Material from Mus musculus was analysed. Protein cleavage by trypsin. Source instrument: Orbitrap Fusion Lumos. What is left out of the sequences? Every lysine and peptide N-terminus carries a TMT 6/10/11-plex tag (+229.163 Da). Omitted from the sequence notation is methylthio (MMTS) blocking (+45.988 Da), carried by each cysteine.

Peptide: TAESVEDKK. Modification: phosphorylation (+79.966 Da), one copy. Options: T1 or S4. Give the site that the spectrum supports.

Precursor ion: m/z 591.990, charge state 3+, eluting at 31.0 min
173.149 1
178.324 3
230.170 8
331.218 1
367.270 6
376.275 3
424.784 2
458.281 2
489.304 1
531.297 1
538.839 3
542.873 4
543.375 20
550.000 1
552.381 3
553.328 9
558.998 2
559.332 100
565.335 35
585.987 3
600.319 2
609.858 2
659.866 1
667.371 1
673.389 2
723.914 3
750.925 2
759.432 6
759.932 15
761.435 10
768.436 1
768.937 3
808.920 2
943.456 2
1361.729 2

The modification must be on S4, not on T1, to fit b1 at 331.218 and b3 at 531.297. The position is S4, as in TAES(ph)VEDKK.

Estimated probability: 0.99
Assigned peaks:
m/z 230.170: whole tag
m/z 331.218: b1
m/z 367.270: y2++
m/z 376.275: y1
m/z 424.784: y3++
m/z 489.304: y4++
m/z 531.297: b3
m/z 538.839: y5++
m/z 559.332: precursor-H3PO4+++
m/z 585.987: precursor-H2O+++
m/z 600.319: b4-H3PO4
m/z 673.389: y8-H3PO4++
m/z 943.456: b7-H3PO4